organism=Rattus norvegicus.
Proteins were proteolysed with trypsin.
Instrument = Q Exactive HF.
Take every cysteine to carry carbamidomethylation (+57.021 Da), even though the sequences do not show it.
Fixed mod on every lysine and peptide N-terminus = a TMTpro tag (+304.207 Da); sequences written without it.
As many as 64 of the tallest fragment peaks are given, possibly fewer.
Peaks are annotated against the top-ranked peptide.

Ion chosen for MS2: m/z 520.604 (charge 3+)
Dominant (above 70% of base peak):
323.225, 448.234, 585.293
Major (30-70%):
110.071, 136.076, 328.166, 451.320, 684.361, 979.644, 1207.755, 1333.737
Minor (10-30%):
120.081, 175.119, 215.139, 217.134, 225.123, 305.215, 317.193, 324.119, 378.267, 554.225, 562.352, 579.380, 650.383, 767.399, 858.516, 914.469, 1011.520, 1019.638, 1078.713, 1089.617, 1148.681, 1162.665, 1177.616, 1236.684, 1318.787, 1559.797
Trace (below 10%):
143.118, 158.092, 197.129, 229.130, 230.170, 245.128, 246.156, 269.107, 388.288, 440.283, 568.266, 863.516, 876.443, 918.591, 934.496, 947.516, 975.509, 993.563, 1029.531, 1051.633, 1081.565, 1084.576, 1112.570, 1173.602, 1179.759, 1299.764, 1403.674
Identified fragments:
ion	m/z
imm. H	110.071
imm. F	120.081
y1-NH3+	158.092
y1+	175.119
y2-NH3+	229.130
y2+	246.156
cleaved tag	305.215
y3+	317.193
y4+	448.234
y5-NH3+	568.266
y5+	585.293
y6+	684.361
y7-H2O+	767.399
b5+	876.443
y8-H2O+	914.469
a6+	947.516
b6+	975.509
y9-H2O+	1011.520
y9+	1029.531
a7+	1084.576
b7+	1112.570
prec+	1559.797
Proposed sequence: Q[Ammonia-loss]DPFTVHMAAR
How sure: medium, 75%
Competing matches: other [very low, 25%]
Observed mass: 1558.790 Da